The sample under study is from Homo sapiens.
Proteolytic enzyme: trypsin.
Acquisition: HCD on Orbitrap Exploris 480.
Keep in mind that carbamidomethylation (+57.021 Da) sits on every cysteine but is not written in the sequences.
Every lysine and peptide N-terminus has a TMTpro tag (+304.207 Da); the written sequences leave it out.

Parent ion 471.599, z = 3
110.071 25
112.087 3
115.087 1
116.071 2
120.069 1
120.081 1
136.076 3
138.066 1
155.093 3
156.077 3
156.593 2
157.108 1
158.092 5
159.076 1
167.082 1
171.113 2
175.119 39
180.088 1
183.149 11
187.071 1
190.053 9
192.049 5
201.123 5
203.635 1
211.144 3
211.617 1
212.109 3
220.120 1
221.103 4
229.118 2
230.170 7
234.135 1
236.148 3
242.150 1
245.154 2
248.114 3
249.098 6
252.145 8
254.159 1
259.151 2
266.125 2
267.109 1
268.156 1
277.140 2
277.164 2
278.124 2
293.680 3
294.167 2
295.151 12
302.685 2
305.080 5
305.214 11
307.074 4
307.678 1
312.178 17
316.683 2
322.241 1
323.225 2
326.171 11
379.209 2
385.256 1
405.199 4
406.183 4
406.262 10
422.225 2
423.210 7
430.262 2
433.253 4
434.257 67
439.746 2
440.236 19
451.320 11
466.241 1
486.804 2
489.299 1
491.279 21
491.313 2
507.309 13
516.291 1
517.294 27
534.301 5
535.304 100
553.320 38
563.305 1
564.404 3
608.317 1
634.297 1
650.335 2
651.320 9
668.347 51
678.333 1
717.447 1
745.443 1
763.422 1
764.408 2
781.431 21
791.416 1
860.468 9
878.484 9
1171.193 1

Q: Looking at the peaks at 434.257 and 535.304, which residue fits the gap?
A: They sit 101.047 apart, and that matches threonine (T) (residue mass 101.048).

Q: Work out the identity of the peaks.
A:
- y1, 175.12
- y2, 312.18
- y2²⁺, 156.59
- y3, 440.24
- y4, 553.32
- y4²⁺, 277.16
- y5, 668.35
- y6, 781.43
- y7, 878.48
- y7²⁺, 439.75
- b1, 434.26
- b2, 535.30
- b4, 745.44
- b5, 860.47
- y1-H2O, 157.11
- y1-NH3, 158.09
- y2-H2O, 294.17
- y2-NH3, 295.15
- y3-H2O, 422.23
- y3-NH3, 423.21
- y3-NH3²⁺, 212.11
- y5-H2O, 650.34
- y5-NH3, 651.32
- y6-H2O, 763.42
- y6-NH3, 764.41
- b2-H2O, 517.29
- a1, 406.26
- a2, 507.31
- a4, 717.45
- int. PL-CO, 183.15
- int. LD-CO, 201.12
- int. PL, 211.14
- int. LD, 229.12
- int. LQ, 242.15
- int. QH, 266.13
- int. PLD, 326.17
- int. LQH, 379.21
- immonium H, 110.07
- immonium R-NH3, 112.09
- whole tag, 305.21

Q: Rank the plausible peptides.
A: ETPLDLQHR (99%)

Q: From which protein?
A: Chitobiosyldiphosphodolichol beta-mannosyltransferase (ALG1, Q9BT22), residues 224 to 232.